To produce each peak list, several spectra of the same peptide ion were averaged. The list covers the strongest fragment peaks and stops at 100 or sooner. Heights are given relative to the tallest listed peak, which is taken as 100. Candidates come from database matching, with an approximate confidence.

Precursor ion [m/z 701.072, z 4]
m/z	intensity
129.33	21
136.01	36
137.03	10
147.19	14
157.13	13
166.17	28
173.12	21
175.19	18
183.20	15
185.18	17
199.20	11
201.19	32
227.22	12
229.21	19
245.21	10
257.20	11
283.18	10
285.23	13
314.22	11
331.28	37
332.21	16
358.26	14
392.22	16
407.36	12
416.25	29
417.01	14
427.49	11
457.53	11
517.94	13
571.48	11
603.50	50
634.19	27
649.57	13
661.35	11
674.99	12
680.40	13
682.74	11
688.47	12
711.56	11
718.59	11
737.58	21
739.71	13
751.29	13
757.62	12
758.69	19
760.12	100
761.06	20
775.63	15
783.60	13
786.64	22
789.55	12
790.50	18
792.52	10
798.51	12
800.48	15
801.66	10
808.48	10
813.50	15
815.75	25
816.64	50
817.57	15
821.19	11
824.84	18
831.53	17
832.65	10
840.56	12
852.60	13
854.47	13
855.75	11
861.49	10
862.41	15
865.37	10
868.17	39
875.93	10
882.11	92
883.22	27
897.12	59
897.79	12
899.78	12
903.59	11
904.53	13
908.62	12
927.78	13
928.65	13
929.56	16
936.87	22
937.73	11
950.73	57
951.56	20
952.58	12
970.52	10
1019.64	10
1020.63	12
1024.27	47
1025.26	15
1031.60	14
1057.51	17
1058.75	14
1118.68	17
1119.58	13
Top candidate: LSEDFYFHMLPTDMQDQGSLDRR, 0.99
Monoisotopic mass: 2800.2585 Da
Peak assignments: immonium Y at 136.01, a2+ at 173.12, y1+ at 175.19, b2+ at 201.19, y2+ at 331.28, y10++ at 603.50, y12++ at 711.56, y13++ at 760.12, y14++ at 816.64, y7+ at 831.53, y7+ 13C at 832.65, y21+++ at 868.17, y15++ at 882.11, y22+++ at 897.12, b15++ at 928.65, y16++ at 950.73, y17++ at 1024.27

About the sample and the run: Species sampled: Zea mays. Fragmentation was carried out by HCD. Fragment m/z values are accurate only to about 0.5.